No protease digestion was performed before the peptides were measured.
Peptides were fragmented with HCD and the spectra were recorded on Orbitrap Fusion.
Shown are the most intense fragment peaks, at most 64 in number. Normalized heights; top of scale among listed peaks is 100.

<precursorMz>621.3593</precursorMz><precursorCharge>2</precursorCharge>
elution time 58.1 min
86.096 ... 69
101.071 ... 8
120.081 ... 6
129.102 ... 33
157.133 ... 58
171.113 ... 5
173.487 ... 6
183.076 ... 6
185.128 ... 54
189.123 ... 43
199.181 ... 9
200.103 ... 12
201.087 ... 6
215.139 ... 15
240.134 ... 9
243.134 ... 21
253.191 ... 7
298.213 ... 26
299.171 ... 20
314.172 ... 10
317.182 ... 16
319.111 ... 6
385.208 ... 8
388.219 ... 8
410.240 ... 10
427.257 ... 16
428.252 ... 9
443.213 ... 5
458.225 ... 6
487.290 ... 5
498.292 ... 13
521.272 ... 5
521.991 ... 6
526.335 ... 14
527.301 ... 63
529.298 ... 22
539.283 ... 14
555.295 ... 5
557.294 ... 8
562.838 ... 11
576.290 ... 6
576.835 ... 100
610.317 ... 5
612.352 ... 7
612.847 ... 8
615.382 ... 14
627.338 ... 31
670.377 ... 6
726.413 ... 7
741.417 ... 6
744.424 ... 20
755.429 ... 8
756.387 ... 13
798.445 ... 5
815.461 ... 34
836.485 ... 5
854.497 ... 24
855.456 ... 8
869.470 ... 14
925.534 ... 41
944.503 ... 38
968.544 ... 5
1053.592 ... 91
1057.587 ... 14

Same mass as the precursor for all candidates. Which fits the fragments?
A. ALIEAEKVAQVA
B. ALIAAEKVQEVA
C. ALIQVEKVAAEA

A
Matches among the b and y ions: 21 for A, 9 for B and 6 for C.

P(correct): 0.99
Fragment ions: L/I immonium 86.096 | Q immonium 101.071 | a2 157.133 | y2-H2O 171.113 | internal EA-H2O 183.076 | b2 185.128 | y2 189.123 | internal AQ 200.103 | internal EA 201.087 | internal IE-CO 215.139 | internal IE 243.134 | b3 298.213 | y3-H2O 299.171 | internal IEA 314.172 | y3 317.182 | y4 388.219 | b4 427.257 | internal AEKV 428.252 | internal IEAE 443.213 | internal EAEK 458.225 | y5 487.290 | b5 498.292 | b10++ 527.301 | y10++ 529.298 | b11++ 576.835 | p-H2O++ 612.352 | p-NH3++ 612.847 | y6 615.382 | b6 627.338 | y7-H2O 726.413 | y7 744.424 | b7 755.429 | y8 815.461 | b8-H2O 836.485 | b8 854.497 | b9 925.534 | y9 944.503 | b10 1053.592 | y10 1057.587